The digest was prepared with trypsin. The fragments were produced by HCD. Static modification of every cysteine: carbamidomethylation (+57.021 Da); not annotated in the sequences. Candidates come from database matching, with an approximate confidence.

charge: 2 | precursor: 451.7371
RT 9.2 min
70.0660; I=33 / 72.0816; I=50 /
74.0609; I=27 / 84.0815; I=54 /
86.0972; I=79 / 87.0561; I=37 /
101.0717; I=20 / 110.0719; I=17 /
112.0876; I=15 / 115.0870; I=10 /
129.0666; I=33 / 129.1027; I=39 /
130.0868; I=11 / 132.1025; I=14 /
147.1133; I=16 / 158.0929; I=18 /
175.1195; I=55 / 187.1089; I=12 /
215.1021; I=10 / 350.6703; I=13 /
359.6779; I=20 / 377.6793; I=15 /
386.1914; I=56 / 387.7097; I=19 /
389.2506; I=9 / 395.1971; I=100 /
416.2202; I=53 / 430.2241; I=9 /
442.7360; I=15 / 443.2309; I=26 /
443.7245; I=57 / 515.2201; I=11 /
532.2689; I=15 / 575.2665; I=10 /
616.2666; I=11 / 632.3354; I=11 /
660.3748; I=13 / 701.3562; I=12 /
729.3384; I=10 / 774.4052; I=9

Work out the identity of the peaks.
  132.1025 y1
  532.2689 y4
  660.3748 y5
  774.4052 y6
  387.7097 y6++
  416.2202 y7++
  129.0666 b2
  386.1914 b7++
  377.6793 b7-NH3++
  101.0717 a2
  442.7360 prec-H2O++
  443.2309 prec-NH3++
  84.0815 imm(K-NH3)
  86.0972 imm(L/I)
  87.0561 imm(N)
  112.0876 imm(R-NH3)

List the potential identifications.
AGNKREDL, 0.99